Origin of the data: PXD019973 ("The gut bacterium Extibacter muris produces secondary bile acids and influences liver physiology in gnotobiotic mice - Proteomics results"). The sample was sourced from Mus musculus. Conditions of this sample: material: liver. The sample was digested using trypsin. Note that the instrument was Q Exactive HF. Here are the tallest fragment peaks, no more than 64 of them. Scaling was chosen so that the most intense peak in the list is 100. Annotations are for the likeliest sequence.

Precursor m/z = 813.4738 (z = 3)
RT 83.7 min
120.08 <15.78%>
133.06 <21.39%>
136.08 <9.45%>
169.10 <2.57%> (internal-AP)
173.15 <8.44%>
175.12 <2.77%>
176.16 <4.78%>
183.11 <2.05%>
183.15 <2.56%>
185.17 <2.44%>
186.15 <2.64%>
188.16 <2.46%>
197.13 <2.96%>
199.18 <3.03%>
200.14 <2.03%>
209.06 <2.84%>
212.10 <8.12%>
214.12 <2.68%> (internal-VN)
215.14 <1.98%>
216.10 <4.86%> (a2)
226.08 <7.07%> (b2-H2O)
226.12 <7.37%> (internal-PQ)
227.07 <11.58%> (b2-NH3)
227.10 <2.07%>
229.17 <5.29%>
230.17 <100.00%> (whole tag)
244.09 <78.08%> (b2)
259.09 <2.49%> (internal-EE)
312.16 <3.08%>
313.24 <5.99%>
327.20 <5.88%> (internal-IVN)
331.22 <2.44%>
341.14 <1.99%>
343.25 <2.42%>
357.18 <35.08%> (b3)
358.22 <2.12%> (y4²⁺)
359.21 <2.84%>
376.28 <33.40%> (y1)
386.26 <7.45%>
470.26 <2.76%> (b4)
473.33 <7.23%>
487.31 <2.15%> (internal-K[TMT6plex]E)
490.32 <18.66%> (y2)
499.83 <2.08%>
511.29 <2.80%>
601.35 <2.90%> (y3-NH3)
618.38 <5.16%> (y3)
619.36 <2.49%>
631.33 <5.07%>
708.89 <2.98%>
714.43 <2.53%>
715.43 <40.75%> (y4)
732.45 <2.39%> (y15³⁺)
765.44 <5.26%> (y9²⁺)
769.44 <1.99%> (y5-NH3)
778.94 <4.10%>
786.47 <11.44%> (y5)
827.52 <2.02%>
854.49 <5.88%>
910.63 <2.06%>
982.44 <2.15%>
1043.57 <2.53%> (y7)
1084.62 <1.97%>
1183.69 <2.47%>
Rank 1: DQLIVNLLK[TMT6plex]EEQAPQNK[TMT6plex], 99%
Chemical formula: C102[13C]8H186N26[15N]2O33
Monoisotopic mass: 2437.3946 Da
Precursor error: +2.0 ppm
Matched intensity: 69%
Bonds covered: 10 of 16
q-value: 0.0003
Protein match: L-lactate dehydrogenase A chain (Ldha, P06151)
Species: Mus musculus
Order not fixed by the main ion series: D1-Q2, V5-L8, K9-E10, E11-Q12